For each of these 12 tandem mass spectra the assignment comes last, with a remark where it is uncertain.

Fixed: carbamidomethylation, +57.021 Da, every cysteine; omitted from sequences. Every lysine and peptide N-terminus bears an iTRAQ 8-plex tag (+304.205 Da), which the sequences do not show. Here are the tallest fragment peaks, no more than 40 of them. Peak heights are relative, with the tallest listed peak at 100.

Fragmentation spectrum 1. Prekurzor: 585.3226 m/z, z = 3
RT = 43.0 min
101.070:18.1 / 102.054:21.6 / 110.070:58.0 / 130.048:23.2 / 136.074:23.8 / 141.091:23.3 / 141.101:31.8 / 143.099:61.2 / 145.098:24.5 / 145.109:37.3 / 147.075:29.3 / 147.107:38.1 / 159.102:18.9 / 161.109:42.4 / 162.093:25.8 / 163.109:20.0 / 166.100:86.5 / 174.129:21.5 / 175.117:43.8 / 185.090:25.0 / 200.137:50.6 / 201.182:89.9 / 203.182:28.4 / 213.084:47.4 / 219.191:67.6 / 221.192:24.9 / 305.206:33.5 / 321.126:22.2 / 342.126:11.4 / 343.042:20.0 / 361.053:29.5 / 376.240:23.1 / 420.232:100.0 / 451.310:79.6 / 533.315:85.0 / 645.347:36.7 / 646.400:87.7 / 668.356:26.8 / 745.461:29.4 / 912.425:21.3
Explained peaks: 420.232 (b1), 646.400 (b3), 533.315 (b2), 451.310 (y1), 305.206 (whole tag), 745.461 (b4), 668.356 (y3), 102.054 (imm. E), 912.425 (y5), 342.126 (internal PDE)
Call: DLLVPDEGCK, probability 0.80 / none of these, probability 0.20
Neutral mass: 1752.946 Da

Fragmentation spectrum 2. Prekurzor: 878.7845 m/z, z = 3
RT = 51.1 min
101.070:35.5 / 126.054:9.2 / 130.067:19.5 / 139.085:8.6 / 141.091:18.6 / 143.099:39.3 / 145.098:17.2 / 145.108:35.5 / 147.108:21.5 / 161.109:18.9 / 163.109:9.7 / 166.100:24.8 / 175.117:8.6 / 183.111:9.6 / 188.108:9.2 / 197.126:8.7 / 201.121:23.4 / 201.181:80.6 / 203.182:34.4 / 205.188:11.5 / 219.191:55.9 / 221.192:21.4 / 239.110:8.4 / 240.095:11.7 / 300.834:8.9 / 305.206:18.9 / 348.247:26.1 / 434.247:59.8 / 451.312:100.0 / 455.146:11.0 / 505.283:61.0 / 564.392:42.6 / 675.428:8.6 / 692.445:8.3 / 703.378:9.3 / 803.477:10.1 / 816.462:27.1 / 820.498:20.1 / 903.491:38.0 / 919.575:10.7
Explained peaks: 451.312 (y1), 505.283 (b2), 434.247 (b1), 564.392 (y2), 903.491 (b6), 101.070 (imm. Q), 816.462 (b5), 820.498 (y4), 305.206 (whole tag), 455.146 (internal LSSS(ph)), 919.575 (y5), 803.477 (y4-NH3), 703.378 (b4), 675.428 (y3-NH3), 692.445 (y3)
Call: EAPTLSSS(ph)NSDLEVQQLK, probability 0.40 / EAPTLSSSNS(ph)DLEVQQLK, probability 0.25 / EAPTLSS(ph)SNSDLEVQQLK, probability 0.20 / EAPTLS(ph)SSNSDLEVQQLK, probability 0.05
Too few site-determining ions to place the modification firmly.
Neutral mass: 2633.332 Da

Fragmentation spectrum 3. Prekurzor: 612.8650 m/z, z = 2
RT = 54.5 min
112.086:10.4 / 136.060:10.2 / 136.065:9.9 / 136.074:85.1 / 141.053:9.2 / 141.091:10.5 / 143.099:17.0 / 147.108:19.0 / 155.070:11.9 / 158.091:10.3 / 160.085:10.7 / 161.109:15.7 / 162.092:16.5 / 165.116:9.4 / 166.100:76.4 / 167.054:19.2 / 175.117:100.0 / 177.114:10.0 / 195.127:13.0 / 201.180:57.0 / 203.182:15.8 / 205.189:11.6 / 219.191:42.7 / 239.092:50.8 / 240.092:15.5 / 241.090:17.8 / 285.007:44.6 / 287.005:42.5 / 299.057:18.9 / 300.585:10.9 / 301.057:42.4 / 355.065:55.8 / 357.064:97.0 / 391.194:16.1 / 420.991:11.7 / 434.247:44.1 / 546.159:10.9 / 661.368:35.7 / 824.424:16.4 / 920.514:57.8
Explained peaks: none made
Call: unassigned
Neutral mass: 1223.715 Da

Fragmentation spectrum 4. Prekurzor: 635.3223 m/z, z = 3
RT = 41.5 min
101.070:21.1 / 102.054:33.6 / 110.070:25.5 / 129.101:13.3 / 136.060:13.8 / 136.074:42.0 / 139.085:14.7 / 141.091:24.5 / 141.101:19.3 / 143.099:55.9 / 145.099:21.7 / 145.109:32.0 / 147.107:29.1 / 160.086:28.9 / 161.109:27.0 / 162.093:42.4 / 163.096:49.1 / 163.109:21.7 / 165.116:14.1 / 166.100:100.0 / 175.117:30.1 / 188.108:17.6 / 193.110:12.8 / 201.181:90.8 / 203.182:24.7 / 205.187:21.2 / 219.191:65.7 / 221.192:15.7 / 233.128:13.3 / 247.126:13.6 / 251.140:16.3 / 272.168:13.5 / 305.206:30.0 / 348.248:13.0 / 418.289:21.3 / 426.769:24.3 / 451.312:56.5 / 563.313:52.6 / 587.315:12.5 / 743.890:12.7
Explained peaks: none made
Call: unknown
Neutral mass: 1902.945 Da

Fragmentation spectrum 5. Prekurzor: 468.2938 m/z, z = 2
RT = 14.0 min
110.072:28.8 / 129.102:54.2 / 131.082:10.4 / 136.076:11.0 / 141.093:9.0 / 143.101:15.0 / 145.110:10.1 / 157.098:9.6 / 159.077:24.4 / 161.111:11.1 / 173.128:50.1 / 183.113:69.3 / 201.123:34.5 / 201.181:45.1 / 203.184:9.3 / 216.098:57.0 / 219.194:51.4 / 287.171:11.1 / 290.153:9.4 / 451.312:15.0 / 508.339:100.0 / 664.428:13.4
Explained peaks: none made
Call: unknown
Neutral mass: 934.573 Da

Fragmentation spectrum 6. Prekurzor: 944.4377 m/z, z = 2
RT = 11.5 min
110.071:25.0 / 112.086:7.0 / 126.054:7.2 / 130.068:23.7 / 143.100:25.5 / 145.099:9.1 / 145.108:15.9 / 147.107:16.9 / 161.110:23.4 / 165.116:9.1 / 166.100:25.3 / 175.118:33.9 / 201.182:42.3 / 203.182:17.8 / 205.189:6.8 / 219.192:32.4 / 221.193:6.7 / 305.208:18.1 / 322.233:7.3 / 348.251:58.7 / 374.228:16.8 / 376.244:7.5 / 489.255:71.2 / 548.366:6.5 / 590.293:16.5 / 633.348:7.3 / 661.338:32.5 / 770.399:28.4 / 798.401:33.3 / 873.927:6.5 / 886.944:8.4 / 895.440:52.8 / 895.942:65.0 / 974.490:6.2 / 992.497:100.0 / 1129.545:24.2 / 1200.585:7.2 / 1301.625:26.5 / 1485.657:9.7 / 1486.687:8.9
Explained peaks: 992.497 (y10), 489.255 (b2-H3PO4), 895.440 (y9), 175.118 (y1), 798.401 (b5-H3PO4), 661.338 (b4-H3PO4), 1301.625 (y13), 110.071 (imm. H), 1129.545 (y11), 305.208 (whole tag), 590.293 (b3-H3PO4), 1200.585 (y12), 112.086 (imm. R-NH3), 974.490 (y10-H2O)
Call: S(ph)DTAHPTTTATSSAR, probability 0.90
Chemical formula: C66[13C]7H123N23[15N]O32P; Calculated monoisotopic mass: 1886.8678 Da; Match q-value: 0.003; Neutral mass: 1886.861 Da; Order taken from the database: S1-D2, T7-A14

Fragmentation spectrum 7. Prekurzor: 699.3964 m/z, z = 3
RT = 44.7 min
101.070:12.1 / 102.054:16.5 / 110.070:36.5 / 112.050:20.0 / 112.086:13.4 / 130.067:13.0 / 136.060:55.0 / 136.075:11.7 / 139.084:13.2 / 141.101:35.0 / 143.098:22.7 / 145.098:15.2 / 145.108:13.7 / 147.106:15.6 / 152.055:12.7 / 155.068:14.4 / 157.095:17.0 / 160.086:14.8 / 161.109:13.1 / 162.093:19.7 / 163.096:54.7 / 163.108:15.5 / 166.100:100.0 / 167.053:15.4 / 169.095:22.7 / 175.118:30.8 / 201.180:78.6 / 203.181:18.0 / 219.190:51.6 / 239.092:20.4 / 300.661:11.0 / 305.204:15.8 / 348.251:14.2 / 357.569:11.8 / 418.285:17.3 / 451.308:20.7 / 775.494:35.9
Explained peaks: none made
Call: not identified
Neutral mass: 2095.167 Da

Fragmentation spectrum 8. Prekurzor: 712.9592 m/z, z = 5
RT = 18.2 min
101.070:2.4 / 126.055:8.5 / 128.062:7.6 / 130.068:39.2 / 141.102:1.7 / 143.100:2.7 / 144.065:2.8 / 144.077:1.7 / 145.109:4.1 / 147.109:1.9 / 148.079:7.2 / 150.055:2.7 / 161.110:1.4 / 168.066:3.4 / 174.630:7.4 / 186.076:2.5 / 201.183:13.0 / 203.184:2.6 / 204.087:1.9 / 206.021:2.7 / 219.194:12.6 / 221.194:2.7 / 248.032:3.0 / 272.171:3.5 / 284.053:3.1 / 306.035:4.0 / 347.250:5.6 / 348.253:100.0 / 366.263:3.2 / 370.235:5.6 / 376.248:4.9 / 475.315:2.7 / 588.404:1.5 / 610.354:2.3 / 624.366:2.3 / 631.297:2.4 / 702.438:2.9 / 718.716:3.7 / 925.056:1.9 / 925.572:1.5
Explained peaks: none made
Call: no reliable match
Neutral mass: 3559.760 Da

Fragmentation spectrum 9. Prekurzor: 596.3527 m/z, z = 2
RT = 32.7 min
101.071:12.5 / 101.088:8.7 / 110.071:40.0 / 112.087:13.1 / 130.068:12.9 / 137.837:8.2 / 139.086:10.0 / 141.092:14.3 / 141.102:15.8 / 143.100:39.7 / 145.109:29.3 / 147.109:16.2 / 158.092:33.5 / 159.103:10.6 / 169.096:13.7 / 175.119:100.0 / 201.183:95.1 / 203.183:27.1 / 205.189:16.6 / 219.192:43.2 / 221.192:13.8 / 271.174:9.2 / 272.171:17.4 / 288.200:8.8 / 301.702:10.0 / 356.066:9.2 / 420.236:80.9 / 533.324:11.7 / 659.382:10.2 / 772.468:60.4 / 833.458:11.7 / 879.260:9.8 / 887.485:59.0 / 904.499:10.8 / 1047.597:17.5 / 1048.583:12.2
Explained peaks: 175.119 (y1), 420.236 (b1), 772.468 (y7), 887.485 (b6-NH3), 158.092 (y1-NH3), 112.087 (imm. R-NH3), 101.071 (imm. Q), 833.458 (b5), 533.324 (b2), 904.499 (b6), 659.382 (y6), 271.174 (y2-NH3), 288.200 (y2)
Call: DLTQAALR, probability 0.70 / none of these, probability 0.30
Neutral mass: 1190.691 Da

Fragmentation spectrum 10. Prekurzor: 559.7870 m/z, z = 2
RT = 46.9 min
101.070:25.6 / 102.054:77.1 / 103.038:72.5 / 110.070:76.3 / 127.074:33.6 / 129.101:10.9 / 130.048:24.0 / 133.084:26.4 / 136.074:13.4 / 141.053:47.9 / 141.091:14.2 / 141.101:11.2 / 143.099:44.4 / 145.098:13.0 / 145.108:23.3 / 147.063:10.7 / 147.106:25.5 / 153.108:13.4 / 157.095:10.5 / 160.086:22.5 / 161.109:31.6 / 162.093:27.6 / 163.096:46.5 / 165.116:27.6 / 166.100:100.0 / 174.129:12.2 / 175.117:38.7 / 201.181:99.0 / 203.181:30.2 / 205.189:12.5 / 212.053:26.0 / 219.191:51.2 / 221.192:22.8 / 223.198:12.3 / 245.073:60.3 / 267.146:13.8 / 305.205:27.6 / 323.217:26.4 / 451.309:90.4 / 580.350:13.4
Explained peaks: none made
Call: no confident match
Neutral mass: 1117.559 Da

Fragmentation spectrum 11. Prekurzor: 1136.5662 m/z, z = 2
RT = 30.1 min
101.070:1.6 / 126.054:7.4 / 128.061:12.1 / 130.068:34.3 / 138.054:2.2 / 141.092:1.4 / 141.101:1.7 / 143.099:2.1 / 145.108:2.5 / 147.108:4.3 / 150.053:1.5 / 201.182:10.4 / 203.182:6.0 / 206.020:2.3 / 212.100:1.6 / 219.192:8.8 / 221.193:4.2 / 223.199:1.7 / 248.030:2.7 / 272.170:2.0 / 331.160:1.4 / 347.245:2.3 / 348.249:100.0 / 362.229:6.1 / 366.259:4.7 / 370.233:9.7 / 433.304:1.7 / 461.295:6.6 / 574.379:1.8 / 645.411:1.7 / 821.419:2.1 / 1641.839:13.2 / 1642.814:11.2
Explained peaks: none made
Call: unassigned
Neutral mass: 2271.118 Da

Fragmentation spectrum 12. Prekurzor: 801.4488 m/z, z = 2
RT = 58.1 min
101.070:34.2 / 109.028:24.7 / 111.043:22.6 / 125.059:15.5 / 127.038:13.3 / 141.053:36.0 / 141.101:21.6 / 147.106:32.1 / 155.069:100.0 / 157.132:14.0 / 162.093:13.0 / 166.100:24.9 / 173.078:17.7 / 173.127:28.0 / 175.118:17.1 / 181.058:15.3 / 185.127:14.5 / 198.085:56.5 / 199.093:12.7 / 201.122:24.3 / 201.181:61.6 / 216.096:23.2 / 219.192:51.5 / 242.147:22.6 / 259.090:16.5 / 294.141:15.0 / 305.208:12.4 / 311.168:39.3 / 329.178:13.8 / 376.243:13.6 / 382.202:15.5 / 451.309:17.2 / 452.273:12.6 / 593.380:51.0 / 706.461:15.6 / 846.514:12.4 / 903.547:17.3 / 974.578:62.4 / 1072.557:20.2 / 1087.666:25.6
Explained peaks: 974.578 (b6), 101.070 (imm. Q), 175.118 (y1), 846.514 (b5)
Call: ISILDQSHTQR, probability 0.35 / none of these, probability 0.65
Neutral mass: 1600.883 Da

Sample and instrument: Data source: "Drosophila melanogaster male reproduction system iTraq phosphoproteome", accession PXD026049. The sample was taken from Drosophila melanogaster. Sample details: material: male reproductive system (testis, accessory gland, ejaculatory duct, ejaculatory bulb); extract: TiO2 phosphopeptide enrichment; mixed conditions: Wolbachia wMel-infected and uninfected males, 3 replicates each. Digest: trypsin. Measured on Q Exactive HF (HCD).